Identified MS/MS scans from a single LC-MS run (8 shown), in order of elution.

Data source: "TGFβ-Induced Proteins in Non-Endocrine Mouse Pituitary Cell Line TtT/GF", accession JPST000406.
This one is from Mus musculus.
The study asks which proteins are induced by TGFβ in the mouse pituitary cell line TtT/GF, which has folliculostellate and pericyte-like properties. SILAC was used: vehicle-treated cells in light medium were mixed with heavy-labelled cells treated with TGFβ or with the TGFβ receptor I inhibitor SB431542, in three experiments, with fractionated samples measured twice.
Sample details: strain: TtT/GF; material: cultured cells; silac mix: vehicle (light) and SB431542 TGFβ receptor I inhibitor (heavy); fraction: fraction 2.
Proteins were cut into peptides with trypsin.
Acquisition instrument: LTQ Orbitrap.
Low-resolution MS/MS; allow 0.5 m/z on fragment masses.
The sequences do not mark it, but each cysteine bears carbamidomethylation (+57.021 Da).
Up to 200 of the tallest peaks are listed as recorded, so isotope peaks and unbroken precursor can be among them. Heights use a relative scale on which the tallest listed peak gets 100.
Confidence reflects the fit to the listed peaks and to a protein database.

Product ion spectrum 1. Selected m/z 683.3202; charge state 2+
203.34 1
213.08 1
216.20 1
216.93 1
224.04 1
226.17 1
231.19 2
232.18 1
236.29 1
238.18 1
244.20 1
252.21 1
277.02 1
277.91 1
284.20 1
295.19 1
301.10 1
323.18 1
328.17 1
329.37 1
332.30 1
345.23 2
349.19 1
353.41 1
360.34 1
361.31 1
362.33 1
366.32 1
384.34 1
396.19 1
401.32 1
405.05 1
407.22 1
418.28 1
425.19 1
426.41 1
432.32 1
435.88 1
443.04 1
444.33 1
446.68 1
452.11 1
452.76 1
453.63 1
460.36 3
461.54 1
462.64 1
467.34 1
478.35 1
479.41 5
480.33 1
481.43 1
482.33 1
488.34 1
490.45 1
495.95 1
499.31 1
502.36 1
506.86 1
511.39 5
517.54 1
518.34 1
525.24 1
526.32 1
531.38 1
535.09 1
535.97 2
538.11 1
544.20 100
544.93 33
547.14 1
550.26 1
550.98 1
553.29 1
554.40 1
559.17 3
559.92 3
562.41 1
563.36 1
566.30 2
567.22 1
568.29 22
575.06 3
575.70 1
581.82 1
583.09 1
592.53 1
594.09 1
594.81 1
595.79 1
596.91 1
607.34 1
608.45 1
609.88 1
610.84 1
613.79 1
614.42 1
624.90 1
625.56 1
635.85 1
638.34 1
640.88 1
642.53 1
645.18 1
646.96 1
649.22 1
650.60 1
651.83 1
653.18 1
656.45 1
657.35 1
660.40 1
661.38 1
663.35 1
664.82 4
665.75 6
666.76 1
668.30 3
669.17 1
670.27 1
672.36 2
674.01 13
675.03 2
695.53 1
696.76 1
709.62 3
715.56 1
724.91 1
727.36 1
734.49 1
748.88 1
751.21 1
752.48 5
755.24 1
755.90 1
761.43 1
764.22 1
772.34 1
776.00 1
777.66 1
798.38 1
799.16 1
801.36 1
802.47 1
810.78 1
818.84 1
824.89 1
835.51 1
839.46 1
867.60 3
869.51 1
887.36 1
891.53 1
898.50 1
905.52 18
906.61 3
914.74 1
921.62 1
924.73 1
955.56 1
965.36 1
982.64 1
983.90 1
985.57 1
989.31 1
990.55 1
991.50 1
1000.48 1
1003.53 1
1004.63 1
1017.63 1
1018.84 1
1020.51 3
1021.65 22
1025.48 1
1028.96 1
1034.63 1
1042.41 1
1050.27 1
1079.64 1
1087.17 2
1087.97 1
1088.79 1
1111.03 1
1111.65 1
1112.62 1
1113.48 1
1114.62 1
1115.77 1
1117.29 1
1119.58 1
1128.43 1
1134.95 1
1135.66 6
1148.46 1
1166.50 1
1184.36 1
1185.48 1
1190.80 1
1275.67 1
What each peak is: 479.41: y4, 480.33: y4 M+1, 511.39: y10^2, 568.29: y11^2, 668.30: b7-NH3, 669.17: b7-NH3 M+1, 674.01: precursor-H2O^2, 752.48: y7, 867.60: y8, 1021.65: y10, 1135.66: y11
Leading candidate: TENPGDASDLQGR(+6.02) (0.99)

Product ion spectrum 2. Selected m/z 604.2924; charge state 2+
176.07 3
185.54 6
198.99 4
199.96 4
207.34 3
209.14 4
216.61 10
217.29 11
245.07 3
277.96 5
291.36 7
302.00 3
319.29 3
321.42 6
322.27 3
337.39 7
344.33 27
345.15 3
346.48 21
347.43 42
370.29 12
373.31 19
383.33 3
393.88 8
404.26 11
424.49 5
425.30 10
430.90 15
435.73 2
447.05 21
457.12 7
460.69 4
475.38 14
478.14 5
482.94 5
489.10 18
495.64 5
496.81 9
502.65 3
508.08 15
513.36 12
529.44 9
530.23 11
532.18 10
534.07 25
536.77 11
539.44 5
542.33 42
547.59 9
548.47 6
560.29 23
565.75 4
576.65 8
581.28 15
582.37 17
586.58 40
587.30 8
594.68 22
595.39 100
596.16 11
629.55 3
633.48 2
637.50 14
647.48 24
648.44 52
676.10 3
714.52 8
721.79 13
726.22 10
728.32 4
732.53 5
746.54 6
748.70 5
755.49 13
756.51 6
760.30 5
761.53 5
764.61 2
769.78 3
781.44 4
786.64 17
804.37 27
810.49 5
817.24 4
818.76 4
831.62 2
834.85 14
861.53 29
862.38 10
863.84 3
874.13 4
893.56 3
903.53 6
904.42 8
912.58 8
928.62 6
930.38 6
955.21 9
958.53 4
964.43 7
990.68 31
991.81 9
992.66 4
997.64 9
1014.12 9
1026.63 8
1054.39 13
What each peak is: 217.29: b2, 347.43: y3, 404.26: y4, 542.33: b5-H2O, 560.29: b5, 595.39: precursor-H2O^2, 648.44: y6, 761.53: y7, 804.37: b7, 861.53: b8, 958.53: b9
Leading candidate: SEETLDEGPPK(+6.02) (0.98)

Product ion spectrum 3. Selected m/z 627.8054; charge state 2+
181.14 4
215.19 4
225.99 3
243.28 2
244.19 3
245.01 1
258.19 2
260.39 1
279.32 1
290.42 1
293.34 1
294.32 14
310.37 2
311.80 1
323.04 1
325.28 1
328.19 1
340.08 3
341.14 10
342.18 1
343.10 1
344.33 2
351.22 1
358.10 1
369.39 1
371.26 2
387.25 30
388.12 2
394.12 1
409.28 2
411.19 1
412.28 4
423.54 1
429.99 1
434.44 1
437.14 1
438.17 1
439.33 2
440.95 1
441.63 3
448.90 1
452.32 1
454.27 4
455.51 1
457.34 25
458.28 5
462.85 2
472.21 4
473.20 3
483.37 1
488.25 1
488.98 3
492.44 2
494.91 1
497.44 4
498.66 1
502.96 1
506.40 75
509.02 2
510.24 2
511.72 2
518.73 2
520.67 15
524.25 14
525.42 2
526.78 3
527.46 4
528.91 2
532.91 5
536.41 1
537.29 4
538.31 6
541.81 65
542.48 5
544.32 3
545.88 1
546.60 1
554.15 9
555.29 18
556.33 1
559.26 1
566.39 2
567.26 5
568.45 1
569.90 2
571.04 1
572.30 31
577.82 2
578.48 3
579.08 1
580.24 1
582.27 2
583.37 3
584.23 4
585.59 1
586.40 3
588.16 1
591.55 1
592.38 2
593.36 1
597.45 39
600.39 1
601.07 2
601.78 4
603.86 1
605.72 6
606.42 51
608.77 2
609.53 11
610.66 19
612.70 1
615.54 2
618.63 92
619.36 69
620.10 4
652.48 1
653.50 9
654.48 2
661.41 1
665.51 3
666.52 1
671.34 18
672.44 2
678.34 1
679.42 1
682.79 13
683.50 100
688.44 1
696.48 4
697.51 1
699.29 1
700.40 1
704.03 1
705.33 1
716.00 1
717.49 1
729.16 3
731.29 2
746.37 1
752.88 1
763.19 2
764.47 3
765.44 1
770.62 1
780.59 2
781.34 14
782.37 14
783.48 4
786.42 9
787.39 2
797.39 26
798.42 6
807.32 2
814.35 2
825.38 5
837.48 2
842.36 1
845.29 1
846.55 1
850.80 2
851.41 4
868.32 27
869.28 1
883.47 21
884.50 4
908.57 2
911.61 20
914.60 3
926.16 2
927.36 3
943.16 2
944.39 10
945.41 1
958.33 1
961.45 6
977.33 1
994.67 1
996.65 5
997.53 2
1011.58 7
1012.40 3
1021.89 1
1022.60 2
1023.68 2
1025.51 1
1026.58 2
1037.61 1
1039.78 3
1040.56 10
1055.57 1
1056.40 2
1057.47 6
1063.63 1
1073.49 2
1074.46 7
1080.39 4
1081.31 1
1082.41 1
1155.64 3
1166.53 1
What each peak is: 181.14: y1, 215.19: b2, 294.32: y2, 439.33: y3-H2O, 457.34: y3, 458.28: b4, 520.67: y8^2, 544.32: a5, 555.29: b5-NH3, 556.33: b5-NH3 M+1, 572.30: b5, 586.40: y4, 618.63: precursor-H2O^2, 665.51: y5-H2O, 666.52: y5-H2O M+1, 683.50: y5, 781.34: b7-NH3, 797.39: y6, 798.42: b7, 911.61: y7, 944.39: b8-NH3, 945.41: b8-NH3 M+1, 961.45: b8, 1040.56: y8, 1057.47: b9-NH3, 1074.46: b9, 1155.64: y9
Leading candidate: VDENNPEYLR(+6.02) (0.99)

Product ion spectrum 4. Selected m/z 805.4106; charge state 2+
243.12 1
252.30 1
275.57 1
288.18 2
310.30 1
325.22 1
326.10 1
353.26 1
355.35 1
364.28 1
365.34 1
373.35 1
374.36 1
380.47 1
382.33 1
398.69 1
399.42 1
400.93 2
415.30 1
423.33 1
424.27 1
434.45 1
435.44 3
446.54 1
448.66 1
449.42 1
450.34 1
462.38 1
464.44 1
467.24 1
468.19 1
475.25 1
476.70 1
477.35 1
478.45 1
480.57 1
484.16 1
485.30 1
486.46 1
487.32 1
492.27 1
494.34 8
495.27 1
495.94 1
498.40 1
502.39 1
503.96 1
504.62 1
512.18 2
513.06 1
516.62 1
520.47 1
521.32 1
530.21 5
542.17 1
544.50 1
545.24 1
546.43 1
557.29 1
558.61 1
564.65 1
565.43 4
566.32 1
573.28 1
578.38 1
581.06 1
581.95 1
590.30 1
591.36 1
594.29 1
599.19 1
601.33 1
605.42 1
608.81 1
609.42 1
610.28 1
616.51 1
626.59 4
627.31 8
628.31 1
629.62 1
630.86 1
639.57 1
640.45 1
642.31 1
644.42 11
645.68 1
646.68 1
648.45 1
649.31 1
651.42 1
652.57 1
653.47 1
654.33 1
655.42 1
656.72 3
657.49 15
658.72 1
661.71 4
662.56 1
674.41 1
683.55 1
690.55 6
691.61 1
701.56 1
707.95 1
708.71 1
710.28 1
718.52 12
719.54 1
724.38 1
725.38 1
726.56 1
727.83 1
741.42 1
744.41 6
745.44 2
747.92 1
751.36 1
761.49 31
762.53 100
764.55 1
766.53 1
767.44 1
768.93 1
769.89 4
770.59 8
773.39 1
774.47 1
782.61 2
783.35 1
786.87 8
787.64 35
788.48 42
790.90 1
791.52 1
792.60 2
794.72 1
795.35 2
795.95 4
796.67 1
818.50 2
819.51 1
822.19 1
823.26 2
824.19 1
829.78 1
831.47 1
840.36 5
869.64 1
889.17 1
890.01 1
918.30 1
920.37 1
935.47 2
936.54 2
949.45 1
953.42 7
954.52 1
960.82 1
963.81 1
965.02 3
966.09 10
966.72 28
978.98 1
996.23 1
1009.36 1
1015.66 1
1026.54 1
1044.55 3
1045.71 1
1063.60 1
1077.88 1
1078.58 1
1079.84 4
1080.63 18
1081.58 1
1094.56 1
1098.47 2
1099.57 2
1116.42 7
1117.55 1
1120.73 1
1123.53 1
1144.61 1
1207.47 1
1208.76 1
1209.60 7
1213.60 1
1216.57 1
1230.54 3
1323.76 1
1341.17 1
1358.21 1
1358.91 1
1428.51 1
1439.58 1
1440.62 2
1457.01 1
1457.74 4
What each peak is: 288.18: b3, 435.44: y8^2, 494.34: y5, 495.27: y5 M+1, 512.18: b5-H2O, 530.21: b5, 627.31: b6-NH3, 628.31: b6-NH3 M+1, 644.42: b6, 657.49: y6, 770.59: y7, 823.26: b8-NH3, 824.19: b8-NH3 M+1, 840.36: b8, 935.47: b9-H2O, 936.54: b9-NH3, 953.42: b9, 954.52: b9 M+1, 966.72: y9, 1080.63: y10, 1081.58: y10 M+1, 1116.42: b10, 1117.55: b10 M+1, 1209.60: y11, 1230.54: b11, 1457.74: b14
Leading candidate: DGDLENPVLYNGAVK(+6.02) (0.99)

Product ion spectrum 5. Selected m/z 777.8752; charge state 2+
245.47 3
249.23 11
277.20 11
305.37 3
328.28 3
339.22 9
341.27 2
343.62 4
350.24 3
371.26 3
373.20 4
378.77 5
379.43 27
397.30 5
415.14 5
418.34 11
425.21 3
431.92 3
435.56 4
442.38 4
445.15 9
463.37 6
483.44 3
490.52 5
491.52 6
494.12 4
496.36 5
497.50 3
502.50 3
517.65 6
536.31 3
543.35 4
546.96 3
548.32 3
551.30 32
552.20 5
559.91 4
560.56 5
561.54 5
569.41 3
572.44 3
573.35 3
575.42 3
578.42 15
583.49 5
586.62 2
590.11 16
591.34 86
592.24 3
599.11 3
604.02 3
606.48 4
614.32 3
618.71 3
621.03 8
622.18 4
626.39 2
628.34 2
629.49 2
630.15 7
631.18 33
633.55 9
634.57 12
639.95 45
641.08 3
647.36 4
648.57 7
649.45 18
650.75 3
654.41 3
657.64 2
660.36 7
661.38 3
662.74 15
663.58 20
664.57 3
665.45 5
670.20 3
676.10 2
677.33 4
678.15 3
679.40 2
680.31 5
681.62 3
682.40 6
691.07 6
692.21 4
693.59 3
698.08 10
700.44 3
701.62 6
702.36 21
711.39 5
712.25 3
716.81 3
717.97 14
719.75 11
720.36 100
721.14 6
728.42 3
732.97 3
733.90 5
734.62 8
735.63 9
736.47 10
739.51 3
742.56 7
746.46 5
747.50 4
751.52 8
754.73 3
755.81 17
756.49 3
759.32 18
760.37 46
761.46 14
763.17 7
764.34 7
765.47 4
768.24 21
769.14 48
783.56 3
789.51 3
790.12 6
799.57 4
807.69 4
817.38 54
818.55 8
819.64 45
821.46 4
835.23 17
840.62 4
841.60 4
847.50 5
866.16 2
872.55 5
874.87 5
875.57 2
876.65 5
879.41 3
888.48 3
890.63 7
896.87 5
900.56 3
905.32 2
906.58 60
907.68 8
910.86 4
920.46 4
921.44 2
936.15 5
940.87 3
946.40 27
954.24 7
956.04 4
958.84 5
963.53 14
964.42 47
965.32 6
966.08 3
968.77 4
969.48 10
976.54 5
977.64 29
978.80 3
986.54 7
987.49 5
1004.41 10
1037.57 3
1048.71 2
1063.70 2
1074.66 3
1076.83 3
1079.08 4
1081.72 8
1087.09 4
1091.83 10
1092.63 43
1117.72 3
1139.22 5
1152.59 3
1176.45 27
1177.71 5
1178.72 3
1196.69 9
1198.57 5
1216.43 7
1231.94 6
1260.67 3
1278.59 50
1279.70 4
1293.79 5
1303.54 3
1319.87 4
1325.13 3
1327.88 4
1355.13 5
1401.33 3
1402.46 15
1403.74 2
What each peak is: 249.23: a2, 277.20: b2, 379.43: y3, 463.37: b3, 578.42: b4, 591.34: y5, 592.24: y5 M+1, 631.18: b5-H2O or y11-H2O^2, 639.95: y11^2, 649.45: b5, 702.36: y6-H2O, 720.36: y6, 736.47: b6, 769.14: precursor-H2O^2, 817.38: b7-H2O, 818.55: b7-H2O M+1, 819.64: y7, 835.23: b7, 906.58: y8, 907.68: y8 M+1, 946.40: b8-H2O, 964.42: b8, 965.32: b8 M+1, 977.64: y9, 978.80: y9 M+1, 1092.63: y10, 1176.45: b10, 1278.59: y11, 1279.70: y11 M+1, 1402.46: b12
Leading candidate: YLWDASVEPDPEK(+6.02) (0.99)

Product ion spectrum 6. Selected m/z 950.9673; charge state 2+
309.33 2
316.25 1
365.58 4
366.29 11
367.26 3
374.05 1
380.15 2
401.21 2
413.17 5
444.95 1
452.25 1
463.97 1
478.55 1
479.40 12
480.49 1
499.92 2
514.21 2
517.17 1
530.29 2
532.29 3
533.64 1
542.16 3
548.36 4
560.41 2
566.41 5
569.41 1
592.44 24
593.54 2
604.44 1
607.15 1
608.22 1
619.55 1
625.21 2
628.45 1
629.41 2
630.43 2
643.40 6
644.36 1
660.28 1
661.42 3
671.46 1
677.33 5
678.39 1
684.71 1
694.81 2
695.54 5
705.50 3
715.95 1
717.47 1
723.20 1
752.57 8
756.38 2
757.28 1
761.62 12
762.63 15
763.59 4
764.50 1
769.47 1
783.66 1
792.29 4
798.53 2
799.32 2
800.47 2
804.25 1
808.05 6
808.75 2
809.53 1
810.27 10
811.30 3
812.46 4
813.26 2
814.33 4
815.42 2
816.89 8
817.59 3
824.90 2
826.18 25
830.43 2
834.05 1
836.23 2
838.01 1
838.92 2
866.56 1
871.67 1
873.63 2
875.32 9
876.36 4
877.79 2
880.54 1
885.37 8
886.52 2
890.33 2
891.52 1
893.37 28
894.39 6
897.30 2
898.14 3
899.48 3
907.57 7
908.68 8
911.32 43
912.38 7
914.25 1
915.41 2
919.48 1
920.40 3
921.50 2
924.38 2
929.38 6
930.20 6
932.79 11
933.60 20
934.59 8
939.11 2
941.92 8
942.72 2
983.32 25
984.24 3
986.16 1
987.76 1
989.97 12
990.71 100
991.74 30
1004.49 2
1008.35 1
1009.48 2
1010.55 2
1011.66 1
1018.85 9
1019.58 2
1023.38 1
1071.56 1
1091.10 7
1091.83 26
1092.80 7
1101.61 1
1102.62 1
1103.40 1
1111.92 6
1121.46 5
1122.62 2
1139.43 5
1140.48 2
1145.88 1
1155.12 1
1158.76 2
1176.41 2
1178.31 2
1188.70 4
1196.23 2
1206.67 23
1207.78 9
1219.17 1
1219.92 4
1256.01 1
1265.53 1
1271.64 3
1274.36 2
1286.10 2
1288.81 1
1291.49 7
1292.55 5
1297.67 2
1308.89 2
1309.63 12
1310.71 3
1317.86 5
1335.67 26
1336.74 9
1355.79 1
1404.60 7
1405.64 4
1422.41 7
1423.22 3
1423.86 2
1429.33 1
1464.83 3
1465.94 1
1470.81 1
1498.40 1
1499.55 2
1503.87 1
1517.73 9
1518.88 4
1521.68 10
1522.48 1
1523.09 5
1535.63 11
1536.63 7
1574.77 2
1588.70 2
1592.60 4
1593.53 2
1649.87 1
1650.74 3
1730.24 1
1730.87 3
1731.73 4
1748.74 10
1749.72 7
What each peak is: 366.29: y4, 367.26: y4 M+1, 380.15: b3, 479.40: y5, 480.49: y5 M+1, 592.44: y6, 593.54: y6 M+1, 677.33: b6-H2O, 678.39: b6-H2O M+1, 705.50: y7, 761.62: y15^2, 762.63: y8, 763.59: y8 M+1, 792.29: b7-H2O, 810.27: b7, 811.30: b7 M+1, 816.89: y16-H2O^2, 826.18: y16^2, 893.37: b8-H2O or y9, 907.57: y17^2, 911.32: b8, 912.38: b8 M+1, 941.92: precursor-H2O^2, 990.71: y10, 991.74: y10 M+1, 1091.83: y11, 1092.80: y11 M+1, 1121.46: b10-H2O, 1122.62: b10-H2O M+1, 1139.43: b10, 1140.48: b10 M+1, 1188.70: y12-H2O, 1206.67: y12, 1207.78: y12 M+1, 1291.49: b12-H2O, 1292.55: b12-H2O M+1, 1309.63: b12, 1310.71: b12 M+1, 1317.86: y13-H2O, 1335.67: y13, 1336.74: y13 M+1, 1404.60: b13-H2O, 1405.64: b13-H2O M+1, 1464.83: y14, 1465.94: y14 M+1, 1517.73: b14-H2O, 1518.88: b14-H2O M+1, 1521.68: y15, 1522.48: y15 M+1, 1535.63: b14, 1536.63: b14 M+1, 1592.60: b15, 1593.53: b15 M+1, 1650.74: y16, 1730.87: b17-H2O, 1748.74: b17, 1749.72: b17 M+1
Leading candidate: SYEGEEDTPMGLLLGGVK(+6.02) (0.99)

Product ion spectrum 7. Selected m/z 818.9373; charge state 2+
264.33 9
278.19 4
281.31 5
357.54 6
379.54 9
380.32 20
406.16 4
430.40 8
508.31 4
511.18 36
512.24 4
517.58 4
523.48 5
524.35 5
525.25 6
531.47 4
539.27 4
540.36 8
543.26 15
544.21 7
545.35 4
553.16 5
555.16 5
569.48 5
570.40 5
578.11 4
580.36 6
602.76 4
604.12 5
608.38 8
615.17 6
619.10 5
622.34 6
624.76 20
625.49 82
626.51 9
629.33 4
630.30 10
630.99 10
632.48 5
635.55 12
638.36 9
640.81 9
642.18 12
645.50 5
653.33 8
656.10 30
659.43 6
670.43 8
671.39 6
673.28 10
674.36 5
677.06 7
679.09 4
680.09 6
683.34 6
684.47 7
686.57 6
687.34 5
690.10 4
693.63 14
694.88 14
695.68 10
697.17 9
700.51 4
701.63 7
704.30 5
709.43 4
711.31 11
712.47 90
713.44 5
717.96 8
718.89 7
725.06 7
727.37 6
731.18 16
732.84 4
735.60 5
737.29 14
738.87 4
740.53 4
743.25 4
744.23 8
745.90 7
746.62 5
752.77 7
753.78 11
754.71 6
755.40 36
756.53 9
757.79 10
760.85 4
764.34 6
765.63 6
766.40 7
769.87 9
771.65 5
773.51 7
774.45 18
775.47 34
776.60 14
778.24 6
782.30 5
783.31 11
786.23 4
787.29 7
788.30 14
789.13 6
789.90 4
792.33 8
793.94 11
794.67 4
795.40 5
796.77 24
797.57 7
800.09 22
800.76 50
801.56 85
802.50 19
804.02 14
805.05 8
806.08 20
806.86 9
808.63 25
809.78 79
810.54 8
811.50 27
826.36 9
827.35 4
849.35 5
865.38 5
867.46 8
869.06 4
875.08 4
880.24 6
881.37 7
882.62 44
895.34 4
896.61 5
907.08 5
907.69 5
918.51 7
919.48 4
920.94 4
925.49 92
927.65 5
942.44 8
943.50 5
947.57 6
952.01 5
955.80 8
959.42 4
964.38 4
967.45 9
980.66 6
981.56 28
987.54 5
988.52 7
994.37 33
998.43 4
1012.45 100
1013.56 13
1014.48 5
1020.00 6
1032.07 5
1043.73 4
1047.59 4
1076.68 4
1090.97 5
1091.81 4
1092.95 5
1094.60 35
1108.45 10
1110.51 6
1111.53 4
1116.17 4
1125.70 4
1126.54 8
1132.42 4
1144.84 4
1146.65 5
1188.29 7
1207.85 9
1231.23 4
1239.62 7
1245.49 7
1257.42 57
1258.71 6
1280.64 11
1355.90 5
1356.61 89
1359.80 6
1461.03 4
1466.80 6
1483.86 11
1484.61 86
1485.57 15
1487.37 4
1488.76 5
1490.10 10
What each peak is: 281.31: y2, 380.32: y3, 511.18: y4, 512.24: y4 M+1, 525.25: b6-H2O, 543.26: b6, 544.21: b6 M+1, 608.38: y5-NH3, 625.49: y5, 626.51: y5 M+1, 638.36: b7-H2O, 656.10: b7, 712.47: y6, 713.44: y6 M+1, 737.29: b8-H2O, 755.40: b8, 756.53: b8 M+1, 809.78: precursor-H2O^2, 811.50: y7, 826.36: b9, 827.35: b9 M+1, 882.62: y8, 925.49: b10, 981.56: y9, 1012.45: b11, 1013.56: b11 M+1, 1094.60: y10, 1108.45: b12-H2O, 1126.54: b12, 1207.85: y11, 1239.62: b13-H2O, 1257.42: b13, 1356.61: b14, 1466.80: b15-H2O, 1484.61: b15, 1485.57: b15 M+1
Leading candidate: DDGAAILVAVSNMVQK(+6.02) (0.99)

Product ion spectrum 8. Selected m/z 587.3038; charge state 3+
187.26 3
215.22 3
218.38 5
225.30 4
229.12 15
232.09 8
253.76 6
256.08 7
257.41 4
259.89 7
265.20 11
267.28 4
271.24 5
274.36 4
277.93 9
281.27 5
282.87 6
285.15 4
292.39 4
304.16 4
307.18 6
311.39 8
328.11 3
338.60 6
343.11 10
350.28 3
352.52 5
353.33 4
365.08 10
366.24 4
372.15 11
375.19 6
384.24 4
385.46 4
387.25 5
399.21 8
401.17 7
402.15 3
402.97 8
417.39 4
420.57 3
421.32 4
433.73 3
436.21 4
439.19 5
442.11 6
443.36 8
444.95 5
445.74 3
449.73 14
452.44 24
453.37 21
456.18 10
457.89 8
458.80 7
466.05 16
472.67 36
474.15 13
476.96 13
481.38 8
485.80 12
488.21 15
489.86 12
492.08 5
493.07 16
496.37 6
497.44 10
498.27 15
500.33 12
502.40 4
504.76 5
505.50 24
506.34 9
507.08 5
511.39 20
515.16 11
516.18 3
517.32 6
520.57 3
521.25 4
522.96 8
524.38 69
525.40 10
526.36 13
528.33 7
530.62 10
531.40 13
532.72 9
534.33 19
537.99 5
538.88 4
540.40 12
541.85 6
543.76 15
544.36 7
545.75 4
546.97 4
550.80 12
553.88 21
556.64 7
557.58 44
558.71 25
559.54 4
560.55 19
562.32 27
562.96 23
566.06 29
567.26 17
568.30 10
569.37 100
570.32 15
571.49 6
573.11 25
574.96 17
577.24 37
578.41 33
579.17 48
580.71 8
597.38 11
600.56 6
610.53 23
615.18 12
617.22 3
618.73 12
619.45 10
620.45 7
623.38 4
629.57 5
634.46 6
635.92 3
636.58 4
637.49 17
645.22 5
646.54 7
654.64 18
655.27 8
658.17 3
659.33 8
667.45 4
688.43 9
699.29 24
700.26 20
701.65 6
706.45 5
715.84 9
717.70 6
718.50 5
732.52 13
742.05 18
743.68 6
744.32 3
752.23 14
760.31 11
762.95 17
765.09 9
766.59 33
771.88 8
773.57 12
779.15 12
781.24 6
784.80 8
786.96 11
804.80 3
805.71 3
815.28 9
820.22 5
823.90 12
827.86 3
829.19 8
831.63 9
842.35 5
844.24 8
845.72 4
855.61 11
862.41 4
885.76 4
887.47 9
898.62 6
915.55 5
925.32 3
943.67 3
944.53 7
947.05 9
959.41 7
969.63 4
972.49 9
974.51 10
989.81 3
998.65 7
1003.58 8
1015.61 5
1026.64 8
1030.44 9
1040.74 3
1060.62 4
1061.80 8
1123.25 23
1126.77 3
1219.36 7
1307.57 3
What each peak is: 229.12: b2, 281.27: y3, 343.11: b3, 449.73: y9^2, 524.38: y6, 525.40: y6 M+1, 531.40: y10^2, 562.32: b9^2, 618.73: b10^2, 637.49: y7, 654.64: b11^2, 699.29: b6, 766.59: y14^2, 862.41: b7, 898.62: y9, 1307.57: b11
Leading candidate: DINQEVYNFLATAGAK(+6.02) (0.90)